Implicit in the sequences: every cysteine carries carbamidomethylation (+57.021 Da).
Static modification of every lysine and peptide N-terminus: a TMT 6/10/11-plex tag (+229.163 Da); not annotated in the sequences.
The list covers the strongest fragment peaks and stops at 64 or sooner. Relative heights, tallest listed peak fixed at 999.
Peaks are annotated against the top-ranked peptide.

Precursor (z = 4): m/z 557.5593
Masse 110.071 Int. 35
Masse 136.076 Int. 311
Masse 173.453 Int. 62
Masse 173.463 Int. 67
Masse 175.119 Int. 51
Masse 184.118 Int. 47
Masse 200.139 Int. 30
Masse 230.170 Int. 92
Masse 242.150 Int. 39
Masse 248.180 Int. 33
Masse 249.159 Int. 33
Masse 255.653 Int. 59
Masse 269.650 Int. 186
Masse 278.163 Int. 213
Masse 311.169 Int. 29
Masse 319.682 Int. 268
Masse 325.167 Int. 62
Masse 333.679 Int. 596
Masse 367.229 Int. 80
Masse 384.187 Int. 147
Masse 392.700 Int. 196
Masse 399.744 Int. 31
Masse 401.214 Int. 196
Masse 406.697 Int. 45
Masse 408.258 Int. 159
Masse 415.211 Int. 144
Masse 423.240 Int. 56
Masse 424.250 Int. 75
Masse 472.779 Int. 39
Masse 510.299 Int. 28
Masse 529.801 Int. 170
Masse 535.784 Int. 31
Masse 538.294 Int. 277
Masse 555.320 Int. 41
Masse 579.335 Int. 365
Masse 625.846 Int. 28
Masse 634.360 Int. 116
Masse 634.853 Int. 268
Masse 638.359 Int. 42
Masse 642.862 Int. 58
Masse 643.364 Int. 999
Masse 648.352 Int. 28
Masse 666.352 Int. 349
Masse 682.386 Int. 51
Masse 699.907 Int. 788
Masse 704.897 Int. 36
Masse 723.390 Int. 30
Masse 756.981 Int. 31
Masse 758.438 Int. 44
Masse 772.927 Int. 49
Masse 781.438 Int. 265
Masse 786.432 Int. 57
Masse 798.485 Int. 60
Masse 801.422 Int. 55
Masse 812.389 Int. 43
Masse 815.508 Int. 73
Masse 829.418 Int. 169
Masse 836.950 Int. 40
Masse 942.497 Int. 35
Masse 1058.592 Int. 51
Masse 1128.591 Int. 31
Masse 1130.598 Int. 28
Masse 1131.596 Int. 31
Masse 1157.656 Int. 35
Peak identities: 175.119 -> y1 +R, 815.508 -> y4 +PWK, 408.258 -> y4++, 472.779 -> y5++ +E, 1058.592 -> y6 +N, 529.801 -> y6++, 1157.656 -> y7 +V, 579.335 -> y7++, 643.364 -> y8++ +Q, 699.907 -> y9++ +I, 781.438 -> y10++ +Y, 423.240 -> y11++++ +Q, 367.229 -> b1 +H, 184.118 -> b1++, 424.250 -> b2 +G, 538.294 -> b3 +N, 269.650 -> b3++, 666.352 -> b4 +Q, 333.679 -> b4++, 829.418 -> b5 +Y, 415.211 -> b5++, 942.497 -> b6 +I, 535.784 -> b7++ +Q, 798.485 -> y4-NH3, 399.744 -> y4-NH3++, 634.360 -> y8-H2O++, 634.853 -> y8-NH3++, 772.927 -> y10-NH3++, 836.950 -> y11-NH3++, 325.167 -> b4-NH3++, 812.389 -> b5-NH3, 406.697 -> b5-NH3++, 510.299 -> a3, 638.359 -> a4, 801.422 -> a5, 242.150 -> int. IQ, 110.071 -> immonium H, 136.076 -> immonium Y, 230.170 -> cleaved tag
Match: HGNQYIQVNEPWKR
Probability correct: 0.99
Mods: only the fixed ones
Theoretical neutral mass: 2226.2064 Da
Precursor error: +0.8 ppm
Explained intensity: 78%
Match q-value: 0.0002

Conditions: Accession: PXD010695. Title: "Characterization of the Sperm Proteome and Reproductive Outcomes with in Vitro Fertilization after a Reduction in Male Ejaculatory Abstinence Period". The sample derives from Homo sapiens. Sample conditions: material: sperm from semen; clinical group: normal. Digestion enzyme: trypsin. Which instrument and fragmentation? Orbitrap Fusion and HCD.